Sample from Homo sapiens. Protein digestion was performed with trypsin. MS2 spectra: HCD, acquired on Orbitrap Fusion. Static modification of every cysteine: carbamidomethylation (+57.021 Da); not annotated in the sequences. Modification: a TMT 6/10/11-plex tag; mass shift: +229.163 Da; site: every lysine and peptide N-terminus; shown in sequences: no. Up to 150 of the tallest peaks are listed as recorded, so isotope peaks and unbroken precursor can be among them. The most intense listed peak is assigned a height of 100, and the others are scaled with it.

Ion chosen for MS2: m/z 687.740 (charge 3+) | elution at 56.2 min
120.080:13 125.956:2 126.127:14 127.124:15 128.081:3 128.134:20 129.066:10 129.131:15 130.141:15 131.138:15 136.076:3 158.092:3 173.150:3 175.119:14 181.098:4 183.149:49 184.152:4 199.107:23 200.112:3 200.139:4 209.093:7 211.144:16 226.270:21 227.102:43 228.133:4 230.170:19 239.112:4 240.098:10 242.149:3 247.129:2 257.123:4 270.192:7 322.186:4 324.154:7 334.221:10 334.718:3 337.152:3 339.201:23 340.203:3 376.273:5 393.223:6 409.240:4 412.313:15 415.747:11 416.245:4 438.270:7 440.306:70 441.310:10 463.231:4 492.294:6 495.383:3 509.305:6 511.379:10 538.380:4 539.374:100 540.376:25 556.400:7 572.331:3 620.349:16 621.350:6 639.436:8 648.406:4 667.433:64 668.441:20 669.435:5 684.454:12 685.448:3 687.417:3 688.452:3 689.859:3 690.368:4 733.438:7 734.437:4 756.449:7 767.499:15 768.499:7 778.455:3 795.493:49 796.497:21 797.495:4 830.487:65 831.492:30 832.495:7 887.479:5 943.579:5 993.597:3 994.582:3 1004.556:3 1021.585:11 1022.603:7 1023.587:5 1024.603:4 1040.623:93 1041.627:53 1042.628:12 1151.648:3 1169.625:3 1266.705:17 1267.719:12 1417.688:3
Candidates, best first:
#1 PLVQQPEPLPIQVAFR - 99%
Mods: only the fixed ones | Calculated monoisotopic mass: 2060.1985 Da | Intensity explained: 84% | Protein match: Rho family-interacting cell polarization regulator 1 (RIPOR1, Q6ZS17) | Protein positions: 406-421 | Protein's organism: Homo sapiens | Order not fixed by the main ion series: P1-L2, P6-E7
Annotated peaks:
immonium F: 120.080
tag reporter: 126.127
tag reporter: 127.124
tag reporter: 128.134
tag reporter: 129.131
tag reporter: 130.141
tag reporter: 131.138
y1-NH3: 158.092
y1: 175.119
internal PL-CO: 183.149
internal PL-CO isotope: 184.152
internal PE-CO: 199.107
internal PE-CO isotope: 200.112
internal VQ-CO: 200.139
internal PE-H2O: 209.093
internal PL: 211.144
internal PE: 227.102
internal VQ: 228.133
intact tag: 230.170
internal IQ: 242.149
internal QQ: 257.123
y2: 322.186
internal PEP: 324.154
internal PIQ: 339.201
internal PIQ isotope: 340.203
y3: 393.223
a2: 412.313
y7^2: 415.747
internal PIQV: 438.270
b2: 440.306
b2 isotope: 441.310
y4: 492.294
internal PIQVA: 509.305
a3: 511.379
b3: 539.374
b3 isotope: 540.376
y5: 620.349
y5 isotope: 621.350
a4: 639.436
internal PLPIQV: 648.406
b4: 667.433
b4 isotope: 668.441
y6: 733.438
y6 isotope: 734.437
a5: 767.499
a5 isotope: 768.499
b5: 795.493
b5 isotope: 796.497
b5 2nd isotope: 797.495
y7: 830.487
y7 isotope: 831.492
y7 2nd isotope: 832.495
y8: 943.579
a7: 993.597
b7-NH3: 1004.556
b7: 1021.585
y9-NH3: 1023.587
y9: 1040.623
y9 isotope: 1041.627
y9 2nd isotope: 1042.628
y10-H2O: 1151.648